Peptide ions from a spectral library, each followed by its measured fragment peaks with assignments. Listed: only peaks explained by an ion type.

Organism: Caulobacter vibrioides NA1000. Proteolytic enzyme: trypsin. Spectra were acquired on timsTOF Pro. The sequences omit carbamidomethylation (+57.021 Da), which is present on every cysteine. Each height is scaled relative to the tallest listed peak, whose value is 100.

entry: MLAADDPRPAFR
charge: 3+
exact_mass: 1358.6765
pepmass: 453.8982
217.137 2 [a2]
245.134 5 [b2]
254.159 2 [int(PR)]
316.169 3 [b3]
363.703 1 [y6-NH3++]
376.195 2 [y3-NH3]
393.230 2 [y3]
422.248 2 [int(PRPA)]
490.275 35 [y4]
522.771 3 [y9++]
549.765 1 [y10-NH3++]
558.280 23 [y10++]
614.828 7 [y11++]
629.348 4 [y5-NH3]
726.408 10 [y6-NH3]
743.430 100 [y6]
1115.555 32 [y10]
1228.635 6 [y11]
Confidence in the match: 99%

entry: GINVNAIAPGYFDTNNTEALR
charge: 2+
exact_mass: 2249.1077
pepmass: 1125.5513
285.153 9 [b3]
288.203 5 [y2]
353.221 2 [int(AIAP)]
359.234 4 [y3]
384.223 7 [b4]
399.195 6 [int(NVNA)]
481.241 3 [b5-NH3]
498.270 9 [b5]
551.298 3 [b6-H2O]
552.276 15 [b6-NH3]
569.305 39 [b6]
589.330 4 [y5]
654.389 19 [a7]
664.367 13 [b7-H2O]
682.386 69 [b7]
703.374 4 [y6]
725.429 16 [a8]
735.410 3 [b8-H2O]
736.400 46 [b8-NH3]
753.426 100 [b8]
817.417 4 [y7]
889.473 3 [b10-H2O]
1180.553 2 [y10]
1497.691 9 [y13]
1498.699 11 [y13 13C]
1568.740 16 [y14]
Confidence in the match: 90%